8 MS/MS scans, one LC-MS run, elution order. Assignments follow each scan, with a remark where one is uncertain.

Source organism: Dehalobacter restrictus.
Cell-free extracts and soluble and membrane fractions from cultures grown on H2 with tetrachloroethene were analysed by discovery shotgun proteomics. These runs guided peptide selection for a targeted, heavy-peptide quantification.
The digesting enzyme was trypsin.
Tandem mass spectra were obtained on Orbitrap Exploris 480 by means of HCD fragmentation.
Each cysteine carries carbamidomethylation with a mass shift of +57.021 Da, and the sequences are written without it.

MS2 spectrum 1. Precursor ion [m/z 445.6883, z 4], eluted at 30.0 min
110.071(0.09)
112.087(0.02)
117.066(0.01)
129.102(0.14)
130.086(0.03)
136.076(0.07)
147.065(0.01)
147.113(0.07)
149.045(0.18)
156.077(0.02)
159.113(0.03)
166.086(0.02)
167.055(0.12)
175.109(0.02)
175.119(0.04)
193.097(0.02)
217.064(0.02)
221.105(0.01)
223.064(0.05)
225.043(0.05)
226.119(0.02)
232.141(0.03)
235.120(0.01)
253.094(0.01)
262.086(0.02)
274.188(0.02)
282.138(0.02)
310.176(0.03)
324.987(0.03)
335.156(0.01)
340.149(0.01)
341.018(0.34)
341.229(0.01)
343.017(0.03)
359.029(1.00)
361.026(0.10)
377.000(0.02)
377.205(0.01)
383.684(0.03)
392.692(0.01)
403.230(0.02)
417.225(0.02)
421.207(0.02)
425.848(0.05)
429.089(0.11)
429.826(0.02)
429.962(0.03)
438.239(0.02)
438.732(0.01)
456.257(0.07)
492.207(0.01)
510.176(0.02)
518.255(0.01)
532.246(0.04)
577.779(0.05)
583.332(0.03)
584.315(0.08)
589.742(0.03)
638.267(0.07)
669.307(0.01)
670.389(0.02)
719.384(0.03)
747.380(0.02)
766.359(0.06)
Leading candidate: GSVM[+15.9949]NPCDHPHGGGEGR (90%)
Calculated monoisotopic mass: 1778.7213 Da | Protein match: Large ribosomal subunit protein uL2 (rplB, A0A857DFG9)
Fragment matches: 110.071 -> imm H; 638.267 -> y12(2+); 766.359 -> y8; 425.848 -> y12(3+); 532.246 -> y6; 175.119 -> y1; 232.141 -> y2; 383.684 -> y8(2+); 589.742 -> y11(2+); 226.119 -> b3-H2O; 112.087 -> imm R-NH3; 117.066 -> a2; 340.149 -> y10(3+); 335.156 -> y7(2+); 669.307 -> y7

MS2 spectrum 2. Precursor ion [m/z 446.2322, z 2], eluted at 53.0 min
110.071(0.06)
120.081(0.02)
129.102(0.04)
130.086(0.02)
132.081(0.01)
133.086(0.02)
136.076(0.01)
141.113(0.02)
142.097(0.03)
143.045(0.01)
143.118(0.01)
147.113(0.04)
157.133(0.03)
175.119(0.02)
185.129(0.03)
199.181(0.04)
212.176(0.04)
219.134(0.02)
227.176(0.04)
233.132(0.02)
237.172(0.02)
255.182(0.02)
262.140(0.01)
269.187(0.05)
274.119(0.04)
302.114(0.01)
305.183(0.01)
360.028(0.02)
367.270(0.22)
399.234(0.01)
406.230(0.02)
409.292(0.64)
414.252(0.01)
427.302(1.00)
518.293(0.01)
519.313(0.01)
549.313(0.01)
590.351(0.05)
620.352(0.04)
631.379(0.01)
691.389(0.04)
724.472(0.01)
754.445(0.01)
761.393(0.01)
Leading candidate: DWALTGTK (90%)
Calculated monoisotopic mass: 890.4498 Da | Protein match: 3-methyl-2-oxobutanoate dehydrogenase subunit VorB (vorB, A0A857DJL7)
Fragment matches: 590.351 -> y6; 129.102 -> y1-H2O; 274.119 -> a2; 147.113 -> y1; 130.086 -> y1-NH3; 406.230 -> y4; 519.313 -> y5; 302.114 -> b2; 305.183 -> y3

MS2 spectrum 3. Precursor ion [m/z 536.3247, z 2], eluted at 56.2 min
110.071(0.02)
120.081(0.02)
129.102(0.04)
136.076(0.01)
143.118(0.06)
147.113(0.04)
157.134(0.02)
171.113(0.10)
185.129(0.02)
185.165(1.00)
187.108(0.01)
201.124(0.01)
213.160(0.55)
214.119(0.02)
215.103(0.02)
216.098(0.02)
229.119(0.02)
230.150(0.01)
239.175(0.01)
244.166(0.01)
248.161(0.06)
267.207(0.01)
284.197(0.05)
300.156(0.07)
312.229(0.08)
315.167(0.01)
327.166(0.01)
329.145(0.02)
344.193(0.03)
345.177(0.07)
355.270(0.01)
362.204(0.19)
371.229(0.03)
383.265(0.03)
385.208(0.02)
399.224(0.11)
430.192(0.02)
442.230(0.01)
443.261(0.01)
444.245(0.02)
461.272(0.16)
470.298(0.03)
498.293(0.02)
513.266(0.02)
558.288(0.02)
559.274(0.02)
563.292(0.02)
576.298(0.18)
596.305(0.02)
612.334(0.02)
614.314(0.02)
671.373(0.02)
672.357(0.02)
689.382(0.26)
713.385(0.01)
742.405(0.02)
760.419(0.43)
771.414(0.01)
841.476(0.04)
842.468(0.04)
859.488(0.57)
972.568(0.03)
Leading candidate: VIVALDVNTK (99%)
Calculated monoisotopic mass: 1070.6336 Da | Protein match: Orotidine 5'-phosphate decarboxylase (pyrF, A0A857DK19)
Fragment matches: 185.165 -> a2; 859.488 -> y8; 213.160 -> b2; 760.419 -> y7; 689.382 -> y6; 362.204 -> y3; 576.298 -> y5; 461.272 -> y4; 399.224 -> int. VALD; 171.113 -> int. VA; 312.229 -> b3; 300.156 -> int. ALD; 345.177 -> y3-NH3; 143.118 -> int. VA-CO; 248.161 -> y2; 284.197 -> int. IVA; 147.113 -> y1; 842.468 -> y8-NH3; 129.102 -> y1-H2O; 841.476 -> y8-H2O; 383.265 -> b4; 344.193 -> y3-H2O; 972.568 -> y9; 157.134 -> int. AL-CO; 430.192 -> int. DVNT; 216.098 -> int. NT; 229.119 -> int. LD; 444.245 -> y4-NH3; 215.103 -> int. DV; 185.129 -> int. AL; 329.145 -> int. DVN; 742.405 -> y7-H2O; 214.119 -> int. VN; 672.357 -> y6-NH3; 671.373 -> y6-H2O; 559.274 -> y5-NH3; 558.288 -> y5-H2O; 443.261 -> y4-H2O; 315.167 -> int. VNT; 187.108 -> int. DV-CO; 230.150 -> y2-H2O; 442.230 -> int. LDVN; 355.270 -> a4; 201.124 -> int. LD-CO

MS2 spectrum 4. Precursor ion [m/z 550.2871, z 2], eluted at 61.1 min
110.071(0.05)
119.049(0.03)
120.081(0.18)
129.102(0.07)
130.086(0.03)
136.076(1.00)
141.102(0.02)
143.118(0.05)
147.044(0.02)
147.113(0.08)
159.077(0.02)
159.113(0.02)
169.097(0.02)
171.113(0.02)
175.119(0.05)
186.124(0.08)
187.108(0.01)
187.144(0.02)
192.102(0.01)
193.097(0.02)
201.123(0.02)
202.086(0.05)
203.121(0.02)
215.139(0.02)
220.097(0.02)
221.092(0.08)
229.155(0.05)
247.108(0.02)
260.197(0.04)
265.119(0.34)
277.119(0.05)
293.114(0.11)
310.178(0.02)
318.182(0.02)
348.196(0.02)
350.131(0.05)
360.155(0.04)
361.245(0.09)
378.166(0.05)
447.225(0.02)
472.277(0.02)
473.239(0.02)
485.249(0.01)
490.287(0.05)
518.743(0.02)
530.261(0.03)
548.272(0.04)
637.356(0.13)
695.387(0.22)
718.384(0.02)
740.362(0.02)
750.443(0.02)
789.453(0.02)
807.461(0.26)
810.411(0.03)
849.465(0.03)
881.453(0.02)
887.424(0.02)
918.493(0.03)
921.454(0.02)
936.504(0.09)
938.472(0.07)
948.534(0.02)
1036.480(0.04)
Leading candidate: YEGIFETLK (99%)
Calculated monoisotopic mass: 1098.5597 Da | Protein match: FAD-dependent thymidylate synthase (GQ588_02615, A0A857DEC8)
Fragment matches: 136.076 -> imm Y; 265.119 -> a2; 807.461 -> y7; 120.081 -> imm F; 637.356 -> y5; 293.114 -> b2; 936.504 -> y8; 361.245 -> y3; 147.113 -> y1; 129.102 -> y1-H2O; 277.119 -> int. FE; 378.166 -> int. FET; 350.131 -> b3; 490.287 -> y4; 143.118 -> int. GI-CO; 260.197 -> y2; 360.155 -> int. FET-H2O; 918.493 -> y8-H2O; 130.086 -> y1-NH3; 472.277 -> y4-H2O; 215.139 -> int. TL; 171.113 -> int. GI; 318.182 -> int. GIF; 447.225 -> int. EGIF; 187.144 -> int. TL-CO; 789.453 -> y7-H2O; 310.178 -> y5-H2O(2+); 750.443 -> y6

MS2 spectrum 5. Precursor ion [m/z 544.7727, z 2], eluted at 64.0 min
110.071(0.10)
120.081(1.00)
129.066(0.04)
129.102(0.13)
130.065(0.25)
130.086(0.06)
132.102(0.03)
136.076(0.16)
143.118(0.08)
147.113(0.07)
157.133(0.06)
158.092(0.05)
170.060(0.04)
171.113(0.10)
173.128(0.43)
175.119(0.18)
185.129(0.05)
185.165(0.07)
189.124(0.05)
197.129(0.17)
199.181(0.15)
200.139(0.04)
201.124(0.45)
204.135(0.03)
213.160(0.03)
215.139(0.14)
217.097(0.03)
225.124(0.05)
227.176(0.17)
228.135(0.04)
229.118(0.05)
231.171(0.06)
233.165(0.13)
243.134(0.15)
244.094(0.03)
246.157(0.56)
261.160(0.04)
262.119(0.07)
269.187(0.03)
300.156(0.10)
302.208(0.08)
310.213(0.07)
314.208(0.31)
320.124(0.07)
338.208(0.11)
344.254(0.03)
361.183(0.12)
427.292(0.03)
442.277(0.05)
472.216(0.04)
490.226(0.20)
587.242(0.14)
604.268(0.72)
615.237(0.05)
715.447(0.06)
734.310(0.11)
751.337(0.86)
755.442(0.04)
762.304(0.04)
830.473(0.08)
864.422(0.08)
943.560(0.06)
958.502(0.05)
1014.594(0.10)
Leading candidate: [-17.0265]-QIIFNEDAR (99%)
Calculated monoisotopic mass: 1087.5298 Da | Protein match: Chaperonin GroEL (groL, A0A857DKG4)
Fragment matches: 120.081 -> imm F; 751.337 -> y6; 604.268 -> y5; 246.157 -> y2; 490.226 -> y4; 175.119 -> y1; 227.176 -> int. II; 197.129 -> a2; 199.181 -> int. II-CO; 587.242 -> y5-NH3; 233.165 -> int. IF-CO; 361.183 -> y3; 734.310 -> y6-NH3; 338.208 -> b3; 864.422 -> y7; 262.119 -> int. FN; 310.213 -> a3; 225.124 -> b2; 158.092 -> y1-NH3; 472.216 -> y4-H2O; 261.160 -> int. IF; 244.094 -> int. NE

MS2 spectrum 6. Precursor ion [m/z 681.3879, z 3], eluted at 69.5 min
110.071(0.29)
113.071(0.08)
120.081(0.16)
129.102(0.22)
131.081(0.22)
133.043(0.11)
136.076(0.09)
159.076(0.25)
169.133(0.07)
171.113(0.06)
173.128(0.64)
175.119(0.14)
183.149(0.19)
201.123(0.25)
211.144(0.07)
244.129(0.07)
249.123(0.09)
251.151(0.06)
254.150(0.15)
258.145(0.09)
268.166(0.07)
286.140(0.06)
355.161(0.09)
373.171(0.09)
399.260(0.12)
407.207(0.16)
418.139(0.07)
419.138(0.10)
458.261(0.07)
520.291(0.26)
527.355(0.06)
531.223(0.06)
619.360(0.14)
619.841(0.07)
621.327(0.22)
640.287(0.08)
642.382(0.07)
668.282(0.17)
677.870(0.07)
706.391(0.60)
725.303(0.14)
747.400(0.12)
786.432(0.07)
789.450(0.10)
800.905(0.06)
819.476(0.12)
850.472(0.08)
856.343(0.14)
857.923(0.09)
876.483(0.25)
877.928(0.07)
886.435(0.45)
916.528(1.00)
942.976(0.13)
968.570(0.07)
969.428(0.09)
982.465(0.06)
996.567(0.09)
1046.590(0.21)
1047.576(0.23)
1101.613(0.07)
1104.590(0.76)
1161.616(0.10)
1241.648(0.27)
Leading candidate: KREQIMPLPVALISTMSK (60%)
Fragment matches: 129.102 -> y1-H2O; 1046.590 -> y10; 996.567 -> b8; 850.472 -> y8; 968.570 -> a8; 786.432 -> b6
Probable co-eluting peptide: ASLGNMDLHGMPISVIMTR (3+), giving 159.076 -> b2; 175.119 -> y1; 407.207 -> y3; 520.291 -> y4; 619.360 -> y5; 706.391 -> y6; 819.476 -> y7; 916.528 -> y8; 1104.590 -> y10; 1241.648 -> y11

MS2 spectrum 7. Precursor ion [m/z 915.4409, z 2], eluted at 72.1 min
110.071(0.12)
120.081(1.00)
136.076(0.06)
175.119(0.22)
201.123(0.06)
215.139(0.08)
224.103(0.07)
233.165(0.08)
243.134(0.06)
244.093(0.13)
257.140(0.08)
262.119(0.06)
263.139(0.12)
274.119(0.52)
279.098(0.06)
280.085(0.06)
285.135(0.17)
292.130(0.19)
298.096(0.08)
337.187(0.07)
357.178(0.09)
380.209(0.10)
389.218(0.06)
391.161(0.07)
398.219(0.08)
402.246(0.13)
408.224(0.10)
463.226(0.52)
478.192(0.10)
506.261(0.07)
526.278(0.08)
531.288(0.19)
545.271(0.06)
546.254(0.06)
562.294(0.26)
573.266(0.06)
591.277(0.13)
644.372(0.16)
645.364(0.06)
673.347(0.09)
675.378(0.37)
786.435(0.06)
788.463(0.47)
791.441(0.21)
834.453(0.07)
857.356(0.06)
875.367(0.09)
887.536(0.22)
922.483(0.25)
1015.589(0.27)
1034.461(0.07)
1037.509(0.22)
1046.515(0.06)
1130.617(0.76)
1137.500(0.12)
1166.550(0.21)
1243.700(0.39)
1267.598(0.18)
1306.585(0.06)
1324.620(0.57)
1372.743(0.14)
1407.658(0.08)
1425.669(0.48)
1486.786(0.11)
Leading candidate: GSFLTGTEDMFIENIR (99%)
Calculated monoisotopic mass: 1828.8665 Da | Protein match: Aminotransferase class I/II-fold pyridoxal phosphate-dependent enzyme (GQ588_01810, A0A857DE10)
Fragment matches: 120.081 -> imm F; 1324.620 -> y11; 274.119 -> b3-H2O; 1425.669 -> y12; 922.483 -> y7; 1037.509 -> y8; 175.119 -> y1; 1166.550 -> y9; 791.441 -> y6; 531.288 -> y4; 292.130 -> b3; 1267.598 -> y10; 644.372 -> y5; 244.093 -> int. EN; 402.246 -> y3; 357.178 -> int. IEN; 215.139 -> int. LT; 1407.658 -> y12-H2O; 506.261 -> b5; 243.134 -> int. IE; 545.271 -> b6-H2O

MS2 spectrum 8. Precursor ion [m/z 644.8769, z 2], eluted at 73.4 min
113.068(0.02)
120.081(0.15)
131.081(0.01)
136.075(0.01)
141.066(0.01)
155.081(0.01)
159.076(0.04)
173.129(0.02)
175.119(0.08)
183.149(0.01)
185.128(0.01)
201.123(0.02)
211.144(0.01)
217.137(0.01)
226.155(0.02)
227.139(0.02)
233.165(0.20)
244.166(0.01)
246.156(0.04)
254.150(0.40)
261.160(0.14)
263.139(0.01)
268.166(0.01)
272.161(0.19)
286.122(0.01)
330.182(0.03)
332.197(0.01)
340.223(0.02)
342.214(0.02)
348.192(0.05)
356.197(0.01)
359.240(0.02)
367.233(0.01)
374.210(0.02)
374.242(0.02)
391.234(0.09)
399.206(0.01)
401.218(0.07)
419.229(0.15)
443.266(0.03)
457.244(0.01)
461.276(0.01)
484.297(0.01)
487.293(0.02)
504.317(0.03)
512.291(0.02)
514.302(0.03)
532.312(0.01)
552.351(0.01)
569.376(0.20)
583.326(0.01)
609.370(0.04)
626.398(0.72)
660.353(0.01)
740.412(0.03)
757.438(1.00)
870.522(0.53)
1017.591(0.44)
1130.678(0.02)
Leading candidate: ASIFIMGPLLAR (99%)
Calculated monoisotopic mass: 1287.7373 Da | Protein match: UDP-N-acetylglucosamine 1-carboxyvinyltransferase (murA, A0A857DKA5)
Fragment matches: 757.438 -> y7; 626.398 -> y6; 870.522 -> y8; 1017.591 -> y9; 254.150 -> b3-H2O; 233.165 -> int. IF-CO; 569.376 -> y5; 272.161 -> b3; 419.229 -> b4; 120.081 -> imm F; 261.160 -> int. IF; 391.234 -> a4; 175.119 -> y1; 401.218 -> b4-H2O; 348.192 -> int. SIF; 246.156 -> y2; 159.076 -> b2; 609.370 -> y6-NH3; 504.317 -> a5; 330.182 -> int. SIF-H2O; 740.412 -> y7-NH3; 514.302 -> b5-H2O; 201.123 -> int. SI; 374.242 -> int. IFI; 173.129 -> int. SI-CO; 359.240 -> y3; 342.214 -> y3-NH3; 1130.678 -> y10; 552.351 -> y5-NH3; 268.166 -> int. GPL; 211.144 -> int. PL; 244.166 -> a3; 461.276 -> int. SIFI; 532.312 -> b5; 141.066 -> b2-H2O; 131.081 -> a2; 183.149 -> int. PL-CO; 185.128 -> int. LA; 399.206 -> int. IMGP; 286.122 -> int. MGP; 155.081 -> int. GP